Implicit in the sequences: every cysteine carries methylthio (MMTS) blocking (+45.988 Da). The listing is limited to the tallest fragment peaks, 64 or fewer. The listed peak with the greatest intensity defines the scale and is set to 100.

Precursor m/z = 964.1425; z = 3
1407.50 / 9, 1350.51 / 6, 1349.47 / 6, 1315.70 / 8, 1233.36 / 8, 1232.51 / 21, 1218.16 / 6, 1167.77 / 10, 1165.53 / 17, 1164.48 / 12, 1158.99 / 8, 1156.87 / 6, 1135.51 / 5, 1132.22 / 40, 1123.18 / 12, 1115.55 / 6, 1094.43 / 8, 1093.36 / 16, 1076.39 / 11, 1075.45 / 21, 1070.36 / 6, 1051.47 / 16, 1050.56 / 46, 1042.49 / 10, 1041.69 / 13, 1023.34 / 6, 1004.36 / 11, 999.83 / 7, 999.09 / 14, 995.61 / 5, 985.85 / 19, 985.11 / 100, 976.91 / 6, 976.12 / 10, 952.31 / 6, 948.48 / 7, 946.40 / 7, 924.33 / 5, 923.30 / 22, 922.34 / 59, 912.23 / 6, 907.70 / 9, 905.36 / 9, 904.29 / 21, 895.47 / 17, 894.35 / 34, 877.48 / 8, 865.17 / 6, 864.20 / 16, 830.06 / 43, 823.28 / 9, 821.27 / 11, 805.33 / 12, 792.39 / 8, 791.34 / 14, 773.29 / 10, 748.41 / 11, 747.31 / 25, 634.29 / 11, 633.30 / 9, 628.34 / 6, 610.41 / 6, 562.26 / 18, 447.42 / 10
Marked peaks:
y_5 562.26
y_6 633.30
y_7 747.31
y_8 894.35
y_10 1093.36
y_11 1164.48
y_13 1349.47
y_16++ 830.06
y_19++ 985.11
y_20++ 1050.56
y_21++ 1132.22
y_22++ 1167.77
y_23++ 1218.16
b_7 628.34
b_8 791.34
b_9 922.34
b_12 1232.51
b_17++ 864.20
b_20++ 999.09
b_23++ 1165.53
y_10-H2O 1075.45
y_19-H2O++ 976.12
y_20-H2O++ 1041.69
y_21-H2O++ 1123.18
b_8-H2O 773.29
b_9-H2O 904.29
b_11-H2O 1115.55
y_7 13C 748.41
b_8 13C 792.39
y_8 13C 895.47
b_9-H2O 13C 905.36
b_9 13C 923.30
y_10 13C 1094.43
b_12 13C 1233.36
y_13 13C 1350.51
Leading candidate: VAVDATAYMPNVPLVNAAQAFNADANSR, 0.99
Chemical formula: C125H196N36O41S
Calculated monoisotopic mass: 2889.4079 Da
Share of listed intensity explained: 74%
Cleavages seen: 13 of 27
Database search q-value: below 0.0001
Neutral mass: 2889.406 Da
Residues whose order the peaks leave open: V1-A5, P10-V12, P13-V15, N16-A17, Q19-A20, D24-R28

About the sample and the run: The sample was taken from Bemisia tabaci. Sample details: material: whole adult insects; medium: cotton seedlings. Proteins were proteolysed with trypsin. Note that the instrument was LTQ Orbitrap Velos. Expect fragment mass errors of up to 0.5 m/z.